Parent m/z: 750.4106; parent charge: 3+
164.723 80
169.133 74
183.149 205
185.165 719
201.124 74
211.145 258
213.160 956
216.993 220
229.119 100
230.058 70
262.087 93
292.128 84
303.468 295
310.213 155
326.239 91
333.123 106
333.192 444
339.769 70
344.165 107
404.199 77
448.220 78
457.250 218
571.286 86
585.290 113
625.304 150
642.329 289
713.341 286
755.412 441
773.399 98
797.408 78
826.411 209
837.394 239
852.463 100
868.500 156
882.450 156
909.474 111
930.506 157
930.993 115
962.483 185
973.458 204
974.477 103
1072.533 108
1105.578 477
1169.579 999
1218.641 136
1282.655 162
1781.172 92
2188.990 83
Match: IVLPLVM(+15.99)NALPVM(+15.99)LGHADWK
Conf.: very strong
Modified residues: oxidation on M7 and oxidation on M13
Molecular formula: C104H169N25O26S2
Monoisotopic mass: 2248.2112 Da
Matched intensity: 65%
Cleavages seen: 10 of 19
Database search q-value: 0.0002
Protein: FI07923p (Karybeta3, Q9VN44)
Protein positions: 355-374
Measured neutral mass: 2248.210 Da
Peak identities: 1169.579 = y10 | 213.160 = b2 | 185.165 = a2 | 1105.578 = y10-CH4SO | 333.192 = y2 | 642.329 = internal PLVM(+15.99)NA | 713.341 = y6 | 211.145 = internal LP | 457.250 = internal PLVM(+15.99) | 826.411 = y7 | 183.149 = internal LP-CO | 973.458 = y8 | 962.483 = y17++ | 1282.655 = y11 | 310.213 = internal VLP | 585.290 = y10++ | 1072.533 = y9 | 344.165 = internal PVM(+15.99) | 333.123 = internal M(+15.99)NA | 262.087 = internal M(+15.99)N | 326.239 = b3 | 448.220 = y3

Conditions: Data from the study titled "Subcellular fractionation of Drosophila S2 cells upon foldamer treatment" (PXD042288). The origin of the sample is Drosophila melanogaster. Experimental condition: material: cultured cells; medium: Schneider's Drosophila medium; time: 48 h. Enzymatic digestion was performed using trypsin. The fragmentation method was HCD, and the measurements were made on Q Exactive HF.